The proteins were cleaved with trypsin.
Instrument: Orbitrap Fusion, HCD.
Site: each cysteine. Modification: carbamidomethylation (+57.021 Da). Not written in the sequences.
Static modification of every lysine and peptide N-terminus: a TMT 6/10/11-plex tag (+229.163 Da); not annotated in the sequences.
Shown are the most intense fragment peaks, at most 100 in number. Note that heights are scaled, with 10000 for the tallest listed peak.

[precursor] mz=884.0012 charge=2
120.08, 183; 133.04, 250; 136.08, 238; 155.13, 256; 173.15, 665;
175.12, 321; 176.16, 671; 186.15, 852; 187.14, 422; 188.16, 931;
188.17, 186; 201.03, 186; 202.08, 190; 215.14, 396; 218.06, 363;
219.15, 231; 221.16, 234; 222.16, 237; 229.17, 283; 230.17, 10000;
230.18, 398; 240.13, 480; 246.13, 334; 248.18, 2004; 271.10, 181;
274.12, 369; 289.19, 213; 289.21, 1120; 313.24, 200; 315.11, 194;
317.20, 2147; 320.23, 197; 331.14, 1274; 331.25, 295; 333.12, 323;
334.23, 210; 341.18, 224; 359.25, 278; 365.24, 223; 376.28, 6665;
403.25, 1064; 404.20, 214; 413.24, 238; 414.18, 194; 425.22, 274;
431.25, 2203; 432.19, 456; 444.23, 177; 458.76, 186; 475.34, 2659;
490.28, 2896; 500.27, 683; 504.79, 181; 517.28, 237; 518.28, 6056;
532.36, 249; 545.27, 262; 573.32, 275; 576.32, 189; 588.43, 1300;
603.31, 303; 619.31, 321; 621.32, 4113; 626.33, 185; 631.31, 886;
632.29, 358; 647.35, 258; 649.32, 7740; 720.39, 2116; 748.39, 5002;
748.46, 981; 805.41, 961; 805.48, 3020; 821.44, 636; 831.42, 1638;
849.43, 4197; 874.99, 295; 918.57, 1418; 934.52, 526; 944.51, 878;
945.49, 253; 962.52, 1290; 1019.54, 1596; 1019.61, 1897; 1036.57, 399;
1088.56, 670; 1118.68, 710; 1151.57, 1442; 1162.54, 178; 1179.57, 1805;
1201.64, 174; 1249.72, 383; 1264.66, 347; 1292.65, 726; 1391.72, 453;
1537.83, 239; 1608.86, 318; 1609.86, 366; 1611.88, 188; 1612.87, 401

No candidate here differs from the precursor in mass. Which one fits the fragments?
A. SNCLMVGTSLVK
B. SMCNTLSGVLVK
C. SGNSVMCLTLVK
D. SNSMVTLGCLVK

SNSMVTLGCLVK, option D.

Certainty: 99%
Fragment assignments: 133.04 C(cam) immonium, 187.14 int TL-CO, 202.08 int NS, 215.14 int TL, 218.06 int GC, 230.17 tag ion, 246.13 int CL-CO, 274.12 int CL, 289.21 a1, 315.11 int NSM-H2O, 317.20 b1, 331.14 int LGC, 333.12 int NSM, 359.25 y1-NH3, 376.28 y1, 403.25 a2, 413.24 b2-H2O, 431.25 b2, 432.19 int NSMV, 444.23 int LGCL, 475.34 y2, 490.28 a3, 500.27 b3-H2O, 518.28 b3, 588.43 y3, 621.32 a4, 631.31 b4-H2O, 632.29 b4-NH3, 649.32 b4, 720.39 a5, 748.39 b5, 748.46 y4, 805.48 y5, 821.44 a6, 831.42 b6-H2O, 849.43 b6, 874.99 p-H2O(2+), 918.57 y6, 934.52 a7, 944.51 b7-H2O, 945.49 b7-NH3, 962.52 b7, 1019.54 b8, 1019.61 y7, 1118.68 y8, 1151.57 a9, 1162.54 b9-NH3, 1179.57 b9, 1249.72 y9, 1264.66 a10, 1292.65 b10, 1391.72 b11